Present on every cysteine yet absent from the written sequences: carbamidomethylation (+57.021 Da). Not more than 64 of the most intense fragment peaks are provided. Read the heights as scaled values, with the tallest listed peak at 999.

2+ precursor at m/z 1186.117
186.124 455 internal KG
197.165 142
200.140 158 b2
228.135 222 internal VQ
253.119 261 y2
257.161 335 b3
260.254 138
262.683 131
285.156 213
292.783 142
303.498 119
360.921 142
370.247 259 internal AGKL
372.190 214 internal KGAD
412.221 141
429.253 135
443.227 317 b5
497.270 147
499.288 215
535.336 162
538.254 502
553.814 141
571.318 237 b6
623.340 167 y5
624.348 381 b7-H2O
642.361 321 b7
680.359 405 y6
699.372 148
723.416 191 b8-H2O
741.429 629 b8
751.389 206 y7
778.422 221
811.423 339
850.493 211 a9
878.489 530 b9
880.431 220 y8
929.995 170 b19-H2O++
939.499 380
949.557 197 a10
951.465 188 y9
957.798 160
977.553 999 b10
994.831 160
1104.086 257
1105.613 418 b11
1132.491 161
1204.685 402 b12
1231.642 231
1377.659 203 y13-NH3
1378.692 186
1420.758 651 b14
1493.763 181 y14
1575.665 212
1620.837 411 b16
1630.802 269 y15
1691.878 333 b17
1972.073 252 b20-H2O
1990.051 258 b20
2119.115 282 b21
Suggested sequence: AKGADKAVHVQVTDAEAGKLESF
Estimated probability: 99%
Modified residues: none; Calculated monoisotopic mass: 2370.2179 Da; Intensity explained: 69%; Bond coverage: 17 of 22; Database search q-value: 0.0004; Source protein: Electron transfer flavoprotein subunit beta (etfb-1, Q9TXI4); Location: 77-99; Protein's organism: Caenorhabditis elegans; Order not shown by the fragments: A1-K2, A4-D5, T13-D14, K19-L20, S22-F23

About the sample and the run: Sampled organism(s): Caenorhabditis elegans. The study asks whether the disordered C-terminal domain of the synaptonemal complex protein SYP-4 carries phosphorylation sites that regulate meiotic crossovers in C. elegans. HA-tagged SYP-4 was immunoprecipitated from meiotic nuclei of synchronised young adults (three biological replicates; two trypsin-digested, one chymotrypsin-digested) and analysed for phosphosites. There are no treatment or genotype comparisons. Sample details: strain: syp-4::ha(ie29); gfp::cosa-1(meIs8); genotype: HA-tagged SYP-4, GFP-tagged COSA-1; material: meiotic nuclei from germline; time: young adult (48 hours after L1); medium: peptone-enriched nematode growth medium with E. coli OP50; treatment: bait: anti-HA antibody (SYP-4::HA); extract: anti-HA immunoprecipitation, in-gel digestion. Enzyme used for proteolysis: chymotrypsin.